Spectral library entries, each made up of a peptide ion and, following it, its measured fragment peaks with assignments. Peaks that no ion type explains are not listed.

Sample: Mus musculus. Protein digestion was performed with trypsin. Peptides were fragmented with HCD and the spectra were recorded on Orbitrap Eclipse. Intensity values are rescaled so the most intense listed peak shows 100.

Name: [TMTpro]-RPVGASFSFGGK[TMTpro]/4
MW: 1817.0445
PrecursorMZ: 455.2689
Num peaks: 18
120.081 100 immonium F
226.164 12 y1++
254.674 10 y2++
305.215 17 tag ion
325.187 3 internal PVGA
393.251 3 b5++
427.762 3 b6-H2O++
436.768 30 b6++
451.320 60 y1
508.342 26 y2
510.302 25 b7++
544.813 35 b8-H2O++
553.818 43 b8++
565.363 41 y3
712.433 3 y4
872.528 6 b6
1078.632 4 a8
1106.626 3 b8
Certainty: 0.99

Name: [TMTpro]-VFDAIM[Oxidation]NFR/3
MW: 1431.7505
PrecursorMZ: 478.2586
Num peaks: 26
120.081 54 immonium F
158.092 4 y1-NH3
175.119 16 y1
235.108 3 internal FD-CO
262.085 4 internal M[Oxidation]N
263.103 9 internal FD
305.161 7 y2-NH3
305.214 21 tag ion
322.187 10 y2
348.680 4 y5++
376.288 20 a1
404.283 99 b1
419.205 7 y3-NH3
436.230 31 y3
447.221 3 internal FDAI
519.268 95 y4-CH4SO
551.352 24 b2
566.237 3 y4-NH3
583.266 54 y4
632.351 27 y5-CH4SO
666.378 100 b3
696.348 10 y5
703.388 11 y6-CH4SO
709.420 7 a4
737.416 45 b4
818.415 8 y7-CH4SO
Certainty: 0.99

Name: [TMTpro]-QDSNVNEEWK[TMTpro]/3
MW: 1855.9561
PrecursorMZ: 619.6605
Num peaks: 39
159.092 26 immonium W
214.119 2 internal NV
216.098 4 internal NE-CO
226.083 6 internal NE-H2O
241.082 3 internal EE-H2O
244.093 10 internal NE
259.093 2 internal EE
305.215 11 tag ion
310.690 14 y2-NH3++
319.204 2 y2++
355.125 2 internal NEE-H2O
373.136 5 internal NEE
405.279 3 a1
433.273 21 b1
451.320 82 y1
548.300 30 b2
607.338 2 a3
617.322 11 b3-H2O
635.332 20 b3
637.400 63 y2
721.381 13 a4
731.365 9 b4-H2O
732.349 3 b4-NH3
748.431 7 y3-H2O
749.375 100 b4
749.413 2 y3-NH3
766.442 20 y3
820.448 12 a5
830.433 2 b5-H2O
848.443 28 b5
877.474 4 y4-H2O
895.484 8 y4
945.460 3 b6-NH3
962.486 11 b6
992.500 2 y5-NH3
1009.526 7 y5
1091.528 5 b7
1203.543 4 b8-NH3
1220.571 9 b8
Certainty: 0.99